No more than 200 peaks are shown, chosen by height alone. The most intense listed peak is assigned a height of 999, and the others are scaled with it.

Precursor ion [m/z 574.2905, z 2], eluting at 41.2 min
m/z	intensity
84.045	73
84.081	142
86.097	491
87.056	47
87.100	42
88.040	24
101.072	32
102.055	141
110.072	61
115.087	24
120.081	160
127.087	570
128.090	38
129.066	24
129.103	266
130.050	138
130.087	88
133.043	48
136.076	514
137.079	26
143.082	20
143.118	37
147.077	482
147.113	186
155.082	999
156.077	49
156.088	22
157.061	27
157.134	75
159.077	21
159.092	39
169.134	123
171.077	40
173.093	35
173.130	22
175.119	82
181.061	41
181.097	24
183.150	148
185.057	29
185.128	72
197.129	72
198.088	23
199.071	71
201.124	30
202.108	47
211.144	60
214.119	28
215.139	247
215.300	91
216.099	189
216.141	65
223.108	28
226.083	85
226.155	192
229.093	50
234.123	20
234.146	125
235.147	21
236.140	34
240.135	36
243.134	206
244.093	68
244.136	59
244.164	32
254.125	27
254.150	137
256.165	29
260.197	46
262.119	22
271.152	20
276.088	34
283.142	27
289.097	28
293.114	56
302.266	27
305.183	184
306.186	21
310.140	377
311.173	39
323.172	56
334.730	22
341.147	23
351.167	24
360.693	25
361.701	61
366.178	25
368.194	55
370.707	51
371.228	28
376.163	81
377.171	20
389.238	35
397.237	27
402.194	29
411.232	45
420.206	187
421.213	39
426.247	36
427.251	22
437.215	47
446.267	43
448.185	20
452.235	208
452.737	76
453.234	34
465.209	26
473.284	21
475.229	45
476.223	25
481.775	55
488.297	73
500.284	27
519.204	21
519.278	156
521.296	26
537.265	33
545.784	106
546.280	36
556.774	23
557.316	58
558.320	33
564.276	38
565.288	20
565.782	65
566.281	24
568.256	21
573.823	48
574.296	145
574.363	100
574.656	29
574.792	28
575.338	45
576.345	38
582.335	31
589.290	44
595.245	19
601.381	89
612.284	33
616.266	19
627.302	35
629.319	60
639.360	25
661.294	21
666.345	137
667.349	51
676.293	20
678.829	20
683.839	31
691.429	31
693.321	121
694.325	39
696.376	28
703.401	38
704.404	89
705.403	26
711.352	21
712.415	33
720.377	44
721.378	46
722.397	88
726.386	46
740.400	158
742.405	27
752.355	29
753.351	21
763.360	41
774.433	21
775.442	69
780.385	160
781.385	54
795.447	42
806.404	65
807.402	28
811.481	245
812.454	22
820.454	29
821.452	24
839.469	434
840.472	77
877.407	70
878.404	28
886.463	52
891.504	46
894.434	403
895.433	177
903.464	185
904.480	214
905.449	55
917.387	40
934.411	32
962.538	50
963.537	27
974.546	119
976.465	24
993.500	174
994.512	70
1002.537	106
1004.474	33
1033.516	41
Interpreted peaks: 84.081: imm K-NH3; 87.056: imm N; 88.040: imm D; 120.081: imm F; 127.087: a2; 128.090: a2 M+1; 129.103: y1-H2O; 130.087: y1-NH3; 147.113: y1; 155.082: b2; 226.155: a3; 234.146: y2; 235.147: y2 M+1; 236.140: b3-H2O; 254.150: b3; 305.183: y3; 306.186: y3 M+1; 311.173: PVN internal; 351.167: b4-NH3; 368.194: b4; 376.163: NNF internal; 402.194: y4-H2O; 420.206: y4; 421.213: y4 M+1; 465.209: b5-NH3; 475.229: VNNF internal; 519.278: y5; 537.265: y10-NH3²⁺; 545.784: y10²⁺; 565.288: parent-H2O²⁺; 565.782: parent-NH3²⁺; 566.281: parent-NH3²⁺ M+1; 612.284: b6-NH3; 666.345: y6; 667.349: y6 M+1; 711.352: b7-NH3; 763.360: y7-NH3; 780.385: y7; 781.385: y7 M+1; 877.407: y8-NH3; 878.404: y8-NH3 M+1; 894.434: y8; 895.433: y8 M+1; 993.500: y9; 994.512: y9 M+1
Proposed peptide: GPVNNFVDASK
Probability: 0.99
Chemical formula: C50H78N14O17; Calculated monoisotopic mass: 1146.5669 Da; Mass error: -0.4 ppm; Backbone bonds with an ion: 10 of 10; Protein match: glutamate-1-semialdehyde 2,1-aminomutase (GSA, D7G5Q0); Taxon: Ectocarpus siliculosus; Precursor neutral mass: 1146.566 Da; Order taken from the database: none
Probable second peptide in the scan: LEEAGASVELK (2+), giving 243.134: b2; 260.197: y2; 389.238: y3; 575.338: y5; 703.401: y7; 774.433: y8

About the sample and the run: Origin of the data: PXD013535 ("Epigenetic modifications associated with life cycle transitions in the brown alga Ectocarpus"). Sample origin: Ectocarpus siliculosus. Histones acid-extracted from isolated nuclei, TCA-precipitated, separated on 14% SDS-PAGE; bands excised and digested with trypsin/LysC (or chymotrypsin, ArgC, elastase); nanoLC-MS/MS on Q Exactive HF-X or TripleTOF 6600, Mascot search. Digestion protease: trypsin. Which instrument and fragmentation? Q Exactive HF-X and HCD.